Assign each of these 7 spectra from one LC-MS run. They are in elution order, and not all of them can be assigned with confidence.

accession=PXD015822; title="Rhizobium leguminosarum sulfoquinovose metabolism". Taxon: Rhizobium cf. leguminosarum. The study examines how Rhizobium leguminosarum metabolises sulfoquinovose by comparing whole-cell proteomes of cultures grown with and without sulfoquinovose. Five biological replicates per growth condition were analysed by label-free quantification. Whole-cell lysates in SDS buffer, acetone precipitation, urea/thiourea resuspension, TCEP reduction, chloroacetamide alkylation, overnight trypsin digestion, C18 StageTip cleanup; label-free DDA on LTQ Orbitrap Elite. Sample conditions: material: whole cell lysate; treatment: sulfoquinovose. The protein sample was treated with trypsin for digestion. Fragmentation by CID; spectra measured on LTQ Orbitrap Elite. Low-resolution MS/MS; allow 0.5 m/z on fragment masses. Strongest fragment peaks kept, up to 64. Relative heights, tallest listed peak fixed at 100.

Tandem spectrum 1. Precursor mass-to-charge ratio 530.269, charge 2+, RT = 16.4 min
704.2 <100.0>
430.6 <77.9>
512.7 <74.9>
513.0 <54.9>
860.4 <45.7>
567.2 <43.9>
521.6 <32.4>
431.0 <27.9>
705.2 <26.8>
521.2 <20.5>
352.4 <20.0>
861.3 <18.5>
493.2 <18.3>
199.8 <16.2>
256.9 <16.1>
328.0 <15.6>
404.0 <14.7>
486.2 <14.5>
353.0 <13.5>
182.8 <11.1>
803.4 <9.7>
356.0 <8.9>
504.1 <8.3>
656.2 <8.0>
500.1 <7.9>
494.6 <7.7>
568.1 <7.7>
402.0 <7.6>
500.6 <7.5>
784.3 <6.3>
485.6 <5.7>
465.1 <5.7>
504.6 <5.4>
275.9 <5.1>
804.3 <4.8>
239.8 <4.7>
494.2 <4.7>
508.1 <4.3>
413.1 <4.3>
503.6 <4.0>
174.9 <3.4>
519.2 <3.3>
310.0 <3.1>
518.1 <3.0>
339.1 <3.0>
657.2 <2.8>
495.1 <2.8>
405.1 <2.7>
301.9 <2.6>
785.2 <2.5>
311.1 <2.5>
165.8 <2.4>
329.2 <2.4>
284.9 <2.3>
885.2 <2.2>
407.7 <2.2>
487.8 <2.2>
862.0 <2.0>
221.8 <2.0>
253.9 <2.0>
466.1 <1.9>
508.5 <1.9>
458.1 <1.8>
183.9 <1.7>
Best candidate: AQGVHYQTR (almost certain)
Elemental formula: C45H70N16O14 | Calculated mass: 1058.5257 Da | Order taken from the database: none
Annotation: {"704.2": "y5", "430.6": "y7++", "860.4": "y7", "567.2": "y4", "521.6": "precursor-H2O++", "705.2": "y5 M+1", "352.4": "y5++", "861.3": "y7 M+1", "493.2": "b5", "199.8": "b2", "404.0": "y3", "182.8": "b2-NH3", "803.4": "y6", "356.0": "b4", "656.2": "b6", "494.6": "y8++", "568.1": "y4 M+1", "784.3": "b7", "465.1": "a5", "804.3": "y6 M+1", "494.2": "b5 M+1", "174.9": "y1", "339.1": "b4-NH3", "657.2": "b6 M+1", "405.1": "y3 M+1"}

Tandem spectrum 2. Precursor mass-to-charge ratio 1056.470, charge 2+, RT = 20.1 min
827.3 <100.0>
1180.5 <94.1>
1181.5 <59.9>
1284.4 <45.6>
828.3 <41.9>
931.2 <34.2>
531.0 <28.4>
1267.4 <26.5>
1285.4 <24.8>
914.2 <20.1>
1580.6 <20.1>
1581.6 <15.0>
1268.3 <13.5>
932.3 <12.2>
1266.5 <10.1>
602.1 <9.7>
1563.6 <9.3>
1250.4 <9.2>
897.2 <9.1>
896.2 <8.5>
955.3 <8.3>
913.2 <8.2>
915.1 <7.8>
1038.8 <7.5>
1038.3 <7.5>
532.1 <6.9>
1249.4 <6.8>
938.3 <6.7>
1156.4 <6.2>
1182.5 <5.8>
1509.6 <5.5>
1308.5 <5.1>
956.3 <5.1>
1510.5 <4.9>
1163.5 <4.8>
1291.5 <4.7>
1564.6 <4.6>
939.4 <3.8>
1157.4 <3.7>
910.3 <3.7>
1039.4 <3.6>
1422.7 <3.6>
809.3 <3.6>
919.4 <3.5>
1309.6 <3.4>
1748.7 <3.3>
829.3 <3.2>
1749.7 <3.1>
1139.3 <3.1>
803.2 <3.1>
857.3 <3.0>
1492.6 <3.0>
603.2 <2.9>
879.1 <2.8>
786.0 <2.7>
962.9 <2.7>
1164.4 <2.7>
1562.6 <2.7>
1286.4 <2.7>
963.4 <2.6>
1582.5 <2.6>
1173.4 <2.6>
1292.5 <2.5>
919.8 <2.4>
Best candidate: DASADDNNQPQQPEAPASEK (highly likely)
Elemental formula: C84H130N26O38 | Calculated mass: 2110.9039 Da | Order taken from the database: D1-A2, A4-D5, D6-N8, P10-Q11, P13-E14, P16-K20
Annotation: {"827.3": "y15++", "1284.4": "b12", "931.2": "b9", "531.0": "y5", "1267.4": "b12-NH3", "1285.4": "b12 M+1", "914.2": "b9-NH3", "1581.6": "b15", "1268.3": "b12-NH3 M+1", "932.3": "b9 M+1", "1266.5": "b12-H2O", "602.1": "y6", "1563.6": "b15-H2O", "913.2": "b9-H2O", "915.1": "b9-NH3 M+1", "532.1": "y5 M+1", "938.3": "y9-H2O", "1156.4": "b11", "956.3": "y9", "1510.5": "b14", "1163.5": "y11-H2O", "1291.5": "y12-H2O", "1157.4": "b11 M+1", "1139.3": "b11-NH3", "803.2": "b8", "1492.6": "b14-H2O", "603.2": "y6 M+1", "786.0": "b8-NH3", "963.4": "y18++", "1582.5": "b15 M+1", "919.8": "y17++"}

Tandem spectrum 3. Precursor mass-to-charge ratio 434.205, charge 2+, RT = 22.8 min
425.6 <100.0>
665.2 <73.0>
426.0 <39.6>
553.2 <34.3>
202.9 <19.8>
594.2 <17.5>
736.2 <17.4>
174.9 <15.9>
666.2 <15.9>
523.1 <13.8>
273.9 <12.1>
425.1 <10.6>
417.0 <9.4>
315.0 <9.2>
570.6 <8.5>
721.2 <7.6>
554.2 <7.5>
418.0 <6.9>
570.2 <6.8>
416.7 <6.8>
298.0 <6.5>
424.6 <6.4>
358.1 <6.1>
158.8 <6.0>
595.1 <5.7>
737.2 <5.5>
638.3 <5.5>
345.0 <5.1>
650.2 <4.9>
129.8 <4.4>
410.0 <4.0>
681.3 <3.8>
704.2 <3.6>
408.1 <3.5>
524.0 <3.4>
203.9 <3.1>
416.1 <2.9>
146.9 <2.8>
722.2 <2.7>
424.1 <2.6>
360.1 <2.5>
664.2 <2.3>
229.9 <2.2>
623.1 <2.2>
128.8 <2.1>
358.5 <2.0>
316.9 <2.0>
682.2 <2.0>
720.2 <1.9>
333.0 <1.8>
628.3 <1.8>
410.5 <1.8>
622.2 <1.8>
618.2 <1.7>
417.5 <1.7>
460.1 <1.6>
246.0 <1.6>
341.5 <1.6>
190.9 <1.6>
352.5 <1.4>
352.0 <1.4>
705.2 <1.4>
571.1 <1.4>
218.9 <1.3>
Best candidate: MAAAN[Deamidated]GFGK (almost certain)
Elemental formula: C37H58N10O12S | Calculated mass: 866.3956 Da | Order taken from the database: G6-F7
Annotation: {"665.2": "y7", "426.0": "precursor-NH3++", "202.9": "b2", "594.2": "y6", "736.2": "y8", "174.9": "a2", "666.2": "y7 M+1", "523.1": "y5", "273.9": "b3", "425.1": "precursor-H2O++", "721.2": "b8", "595.1": "y6 M+1", "737.2": "y8 M+1", "345.0": "b4", "704.2": "b8-NH3", "408.1": "y4", "524.0": "y5 M+1", "146.9": "y1", "722.2": "b8 M+1", "664.2": "b7", "460.1": "b5", "705.2": "b8-NH3 M+1"}

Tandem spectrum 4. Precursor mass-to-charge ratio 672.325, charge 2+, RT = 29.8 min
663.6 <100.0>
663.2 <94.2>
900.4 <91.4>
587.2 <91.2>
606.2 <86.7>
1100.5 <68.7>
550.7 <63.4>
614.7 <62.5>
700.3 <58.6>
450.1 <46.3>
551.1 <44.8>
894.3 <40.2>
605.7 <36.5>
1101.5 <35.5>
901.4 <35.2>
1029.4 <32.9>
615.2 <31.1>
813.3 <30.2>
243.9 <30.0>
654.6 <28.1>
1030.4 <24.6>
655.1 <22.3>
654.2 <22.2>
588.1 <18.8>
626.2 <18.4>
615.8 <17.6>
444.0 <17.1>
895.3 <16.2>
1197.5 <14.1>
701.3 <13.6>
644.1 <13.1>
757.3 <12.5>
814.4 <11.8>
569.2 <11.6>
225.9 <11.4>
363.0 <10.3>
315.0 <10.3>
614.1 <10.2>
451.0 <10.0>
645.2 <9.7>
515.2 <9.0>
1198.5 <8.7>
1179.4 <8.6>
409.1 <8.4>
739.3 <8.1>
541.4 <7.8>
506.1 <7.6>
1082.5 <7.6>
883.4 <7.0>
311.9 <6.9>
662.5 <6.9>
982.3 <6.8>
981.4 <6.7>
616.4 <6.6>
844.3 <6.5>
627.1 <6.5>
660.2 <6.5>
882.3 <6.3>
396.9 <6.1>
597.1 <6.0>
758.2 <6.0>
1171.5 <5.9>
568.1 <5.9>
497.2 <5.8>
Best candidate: N[Deamidated]QAESLIHSSEK (highly likely); NQ[Deamidated]AESLIHSSEK (less likely)
Elemental formula: C55H90N16O23 | Calculated mass: 1342.6365 Da | Order taken from the database: S10-E11
Annotation (best match): {"663.6": "precursor-H2O++", "900.4": "y8", "587.2": "y5", "1100.5": "y10", "550.7": "y10++", "614.7": "y11++", "700.3": "y6", "450.1": "y4", "894.3": "b8", "1101.5": "y10 M+1", "901.4": "y8 M+1", "1029.4": "y9", "813.3": "y7", "243.9": "b2", "1030.4": "y9 M+1", "588.1": "y5 M+1", "626.2": "b6-H2O", "444.0": "b4", "895.3": "b8 M+1", "1197.5": "b11", "701.3": "y6 M+1", "644.1": "b6", "757.3": "b7", "814.4": "y7 M+1", "569.2": "y5-H2O", "225.9": "b2-H2O", "363.0": "y3", "315.0": "b3", "451.0": "y4 M+1", "515.2": "y9++", "1198.5": "b11 M+1", "1179.4": "b11-H2O", "739.3": "b7-H2O", "1082.5": "y10-H2O", "883.4": "y8-NH3", "981.4": "b9", "882.3": "y8-H2O", "758.2": "b7 M+1"}

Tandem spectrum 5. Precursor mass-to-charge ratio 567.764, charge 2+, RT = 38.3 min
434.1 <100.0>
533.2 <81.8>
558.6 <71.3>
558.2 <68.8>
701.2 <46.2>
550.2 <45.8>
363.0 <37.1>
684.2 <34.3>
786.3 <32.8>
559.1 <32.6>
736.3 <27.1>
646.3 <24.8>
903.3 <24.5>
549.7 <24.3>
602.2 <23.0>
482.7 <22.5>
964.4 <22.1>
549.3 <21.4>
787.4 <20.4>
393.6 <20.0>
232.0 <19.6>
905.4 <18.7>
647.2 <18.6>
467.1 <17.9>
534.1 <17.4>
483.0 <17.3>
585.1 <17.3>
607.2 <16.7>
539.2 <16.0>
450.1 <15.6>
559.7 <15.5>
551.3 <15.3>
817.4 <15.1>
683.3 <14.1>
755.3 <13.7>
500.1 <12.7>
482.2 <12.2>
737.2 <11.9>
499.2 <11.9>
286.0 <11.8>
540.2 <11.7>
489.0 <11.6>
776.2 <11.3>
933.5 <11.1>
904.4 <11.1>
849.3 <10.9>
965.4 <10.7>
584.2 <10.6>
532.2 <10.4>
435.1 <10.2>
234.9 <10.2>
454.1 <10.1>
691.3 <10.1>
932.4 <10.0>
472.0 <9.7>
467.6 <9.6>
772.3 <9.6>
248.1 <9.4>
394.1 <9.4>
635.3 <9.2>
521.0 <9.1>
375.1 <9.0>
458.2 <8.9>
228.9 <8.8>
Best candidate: N[Deamidated]SDGNLVAMGR (highly likely)
Elemental formula: C44H75N15O18S | Calculated mass: 1133.5135 Da | Order taken from the database: N1-S2, G10-R11
Annotation: {"434.1": "y4", "533.2": "y5", "558.6": "precursor-H2O++", "701.2": "b7", "363.0": "y3", "684.2": "b7-NH3", "646.3": "y6", "903.3": "b9", "602.2": "b6", "232.0": "y2", "534.1": "y5 M+1", "585.1": "b6-NH3", "817.4": "y8", "683.3": "b7-H2O", "755.3": "b8-NH3", "489.0": "b5", "904.4": "b9 M+1", "435.1": "y4 M+1", "932.4": "y9", "472.0": "b5-NH3", "772.3": "b8", "375.1": "b4"}

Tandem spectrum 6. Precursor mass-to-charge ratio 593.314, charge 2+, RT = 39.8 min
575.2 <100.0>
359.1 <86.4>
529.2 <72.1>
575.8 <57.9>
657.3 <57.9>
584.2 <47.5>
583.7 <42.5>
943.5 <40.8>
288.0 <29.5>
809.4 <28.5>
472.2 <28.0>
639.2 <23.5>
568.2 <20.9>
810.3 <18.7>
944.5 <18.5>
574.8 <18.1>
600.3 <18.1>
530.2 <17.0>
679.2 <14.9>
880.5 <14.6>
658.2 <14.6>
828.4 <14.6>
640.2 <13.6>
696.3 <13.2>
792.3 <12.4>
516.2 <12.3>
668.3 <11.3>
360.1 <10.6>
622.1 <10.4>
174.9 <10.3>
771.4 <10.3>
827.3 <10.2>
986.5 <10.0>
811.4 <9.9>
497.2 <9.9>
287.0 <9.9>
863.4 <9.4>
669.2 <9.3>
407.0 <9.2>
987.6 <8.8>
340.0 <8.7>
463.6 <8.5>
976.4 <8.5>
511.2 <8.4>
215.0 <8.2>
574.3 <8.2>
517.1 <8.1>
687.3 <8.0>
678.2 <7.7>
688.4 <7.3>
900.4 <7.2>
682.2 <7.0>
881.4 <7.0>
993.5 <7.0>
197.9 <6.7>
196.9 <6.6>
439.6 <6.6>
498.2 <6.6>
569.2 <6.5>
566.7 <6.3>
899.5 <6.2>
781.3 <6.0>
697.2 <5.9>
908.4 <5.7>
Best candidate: EIN[Deamidated]GNGAGIAIR (almost certain)
Elemental formula: C49H84N16O18 | Calculated mass: 1184.6150 Da | Order taken from the database: E1-I2, A7-G8
Annotation: {"359.1": "y3", "529.2": "y5 or b5", "657.3": "y7", "584.2": "precursor-H2O++", "943.5": "y10", "288.0": "y2", "809.4": "b9-H2O", "472.2": "y4", "639.2": "b7-H2O", "568.2": "b6-H2O", "944.5": "y10 M+1", "600.3": "y6", "658.2": "y7 M+1", "828.4": "y9", "360.1": "y3 M+1", "174.9": "y1", "771.4": "y8", "827.3": "b9", "340.0": "b3-H2O", "511.2": "y5-H2O or b5-H2O", "993.5": "b11-H2O"}

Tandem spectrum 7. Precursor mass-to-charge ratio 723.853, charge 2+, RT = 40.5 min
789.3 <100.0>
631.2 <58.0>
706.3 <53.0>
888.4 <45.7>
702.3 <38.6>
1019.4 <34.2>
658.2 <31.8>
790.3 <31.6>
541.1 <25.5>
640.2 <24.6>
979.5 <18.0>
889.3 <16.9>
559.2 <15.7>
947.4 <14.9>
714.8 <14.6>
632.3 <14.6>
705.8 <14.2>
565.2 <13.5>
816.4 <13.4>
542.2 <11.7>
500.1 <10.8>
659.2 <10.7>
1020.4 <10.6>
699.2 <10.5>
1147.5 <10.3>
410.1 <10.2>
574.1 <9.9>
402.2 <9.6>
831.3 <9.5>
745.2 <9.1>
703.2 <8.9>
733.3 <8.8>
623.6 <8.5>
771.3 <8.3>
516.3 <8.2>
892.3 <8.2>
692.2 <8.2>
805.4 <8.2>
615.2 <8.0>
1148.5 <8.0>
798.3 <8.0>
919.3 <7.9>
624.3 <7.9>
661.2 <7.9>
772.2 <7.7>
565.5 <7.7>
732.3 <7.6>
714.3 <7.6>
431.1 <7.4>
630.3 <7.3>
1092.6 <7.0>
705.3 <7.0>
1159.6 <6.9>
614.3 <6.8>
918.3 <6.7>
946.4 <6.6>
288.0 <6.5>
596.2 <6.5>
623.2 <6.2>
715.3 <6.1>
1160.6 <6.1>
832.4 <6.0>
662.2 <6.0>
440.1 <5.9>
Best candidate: EAVQMVSAN[Deamidated]NNLR (more likely than not); EAVQMVSANN[Deamidated]NLR (less likely); EAVQMVSANNN[Deamidated]LR (less likely)
Annotation (best match): {"789.3": "y7", "631.2": "y5", "888.4": "y8", "702.3": "y6", "1019.4": "y9", "658.2": "b6", "790.3": "y7 M+1", "541.1": "b5-H2O", "640.2": "b6-H2O", "889.3": "y8 M+1", "559.2": "b5", "714.8": "precursor-H2O++", "632.3": "y5 M+1", "565.2": "y10-H2O++", "816.4": "b8", "659.2": "b6 M+1", "1020.4": "y9 M+1", "1147.5": "y10", "410.1": "b4-H2O", "574.1": "y10++", "402.2": "y3", "745.2": "b7", "703.2": "y6 M+1", "771.3": "y7-H2O", "516.3": "y4", "1148.5": "y10 M+1", "798.3": "b8-H2O", "630.3": "a6", "1159.6": "b11", "614.3": "y5-NH3", "288.0": "y2", "1160.6": "b11 M+1"}